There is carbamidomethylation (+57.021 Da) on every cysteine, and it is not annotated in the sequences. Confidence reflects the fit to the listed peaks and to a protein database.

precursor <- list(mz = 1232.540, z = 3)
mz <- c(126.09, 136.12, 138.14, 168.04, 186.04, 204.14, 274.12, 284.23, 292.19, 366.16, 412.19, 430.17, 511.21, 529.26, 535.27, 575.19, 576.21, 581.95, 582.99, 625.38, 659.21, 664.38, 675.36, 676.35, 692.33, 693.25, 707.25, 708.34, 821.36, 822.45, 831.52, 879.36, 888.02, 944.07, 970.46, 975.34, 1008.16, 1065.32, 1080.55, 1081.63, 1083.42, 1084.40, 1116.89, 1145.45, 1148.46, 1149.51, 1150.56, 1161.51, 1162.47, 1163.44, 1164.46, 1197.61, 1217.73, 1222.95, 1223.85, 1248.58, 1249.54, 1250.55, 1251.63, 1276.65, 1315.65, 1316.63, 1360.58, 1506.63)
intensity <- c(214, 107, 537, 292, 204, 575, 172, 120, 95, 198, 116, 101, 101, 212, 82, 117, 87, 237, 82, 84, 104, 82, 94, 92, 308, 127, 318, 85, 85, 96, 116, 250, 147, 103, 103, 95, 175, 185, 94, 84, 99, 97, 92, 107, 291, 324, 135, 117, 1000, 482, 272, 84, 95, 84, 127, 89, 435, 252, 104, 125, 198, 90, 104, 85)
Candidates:
#1 ADDKVYPGEQYTYMLLATEEQSPGEGDGN(deam)CVTR picked at isotope +1 | 75%
#2 ADDKVYPGEQ(deam)YTYMLLATEEQSPGEGDGN(deam)CVTR | 5%
A deamidated peptide is hard to tell from a heavier isotope of the unmodified one.
Measured neutral mass: 3694.598 Da (M+1 peak)
Peaks accounted for for the leading candidate: immonium Y at 136.12, a3 at 274.12, b4-H2O at 412.19, b4 at 430.17, b5-H2O at 511.21, b5 at 529.26, y4 at 535.27, y11^2+ at 581.95, y12^2+ at 625.38, b6-NH3 or b12-H2O^2+ at 675.36, b6 at 692.33, b6 M+1 at 693.25, y6 at 707.25, y6 M+1 at 708.34, b14^2+ at 831.52, y8 at 879.36, b15^2+ at 888.02, b9 at 975.34, y10 at 1065.32, y11-NH3 at 1145.45, y11 at 1162.47, y11 M+1 at 1163.44, b21^2+ at 1223.85, b11-H2O at 1248.58, y12 at 1249.54, y12 M+1 at 1250.55, b23^2+ at 1315.65, y24^2+ or y13-NH3 at 1360.58, y14 at 1506.63

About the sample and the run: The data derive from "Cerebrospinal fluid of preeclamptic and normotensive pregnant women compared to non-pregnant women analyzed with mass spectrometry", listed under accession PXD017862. Taxonomy: Homo sapiens. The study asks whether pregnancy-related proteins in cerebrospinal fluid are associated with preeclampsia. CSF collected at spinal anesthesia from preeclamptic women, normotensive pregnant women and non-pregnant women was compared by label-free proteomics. The sample: material: cerebrospinal fluid. The sample was digested using trypsin. Data were collected with HCD fragmentation on Orbitrap Fusion Lumos. The fragment scans are low resolution (about ±0.5 m/z).